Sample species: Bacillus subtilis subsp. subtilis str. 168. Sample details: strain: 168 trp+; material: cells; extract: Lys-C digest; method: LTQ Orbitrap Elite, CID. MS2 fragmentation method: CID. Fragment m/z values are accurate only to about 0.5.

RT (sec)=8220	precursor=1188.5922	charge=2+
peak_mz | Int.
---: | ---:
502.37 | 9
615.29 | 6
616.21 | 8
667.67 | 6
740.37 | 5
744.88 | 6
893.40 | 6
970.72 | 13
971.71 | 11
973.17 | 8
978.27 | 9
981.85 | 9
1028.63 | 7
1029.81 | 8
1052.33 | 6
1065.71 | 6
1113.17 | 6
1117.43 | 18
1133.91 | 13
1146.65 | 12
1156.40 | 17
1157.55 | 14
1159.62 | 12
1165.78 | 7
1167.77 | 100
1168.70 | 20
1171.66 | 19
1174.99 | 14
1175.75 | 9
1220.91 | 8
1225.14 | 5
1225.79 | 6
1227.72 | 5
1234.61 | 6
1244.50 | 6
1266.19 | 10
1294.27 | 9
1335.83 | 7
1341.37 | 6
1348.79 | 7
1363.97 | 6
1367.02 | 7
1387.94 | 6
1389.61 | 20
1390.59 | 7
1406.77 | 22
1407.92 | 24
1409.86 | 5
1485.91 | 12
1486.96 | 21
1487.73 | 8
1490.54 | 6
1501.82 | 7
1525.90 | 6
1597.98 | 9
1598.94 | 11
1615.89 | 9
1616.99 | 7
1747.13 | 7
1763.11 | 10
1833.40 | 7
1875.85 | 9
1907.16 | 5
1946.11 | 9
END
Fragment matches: 502.37 (y4), 970.72 (y8), 1133.91 (y9 +Y), 1220.91 (y10 +S), 1348.79 (y11 +Q), 1485.91 (y12 +H), 615.29 (b6), 1028.63 (b9 +FEH), 1406.77 (b12 +QSY), 1597.98 (y13-NH3), 1225.79 (b11-H2O), 1389.61 (b12-NH3), 1486.96 (b13-NH3), 1598.94 (b14-H2O), 1390.59 (b12-NH3 isotope), 1407.92 (b12 isotope)
Potential peptides: {"[Carbamyl]-TASLQAFEHQSYPLEELIEK": "speculative"}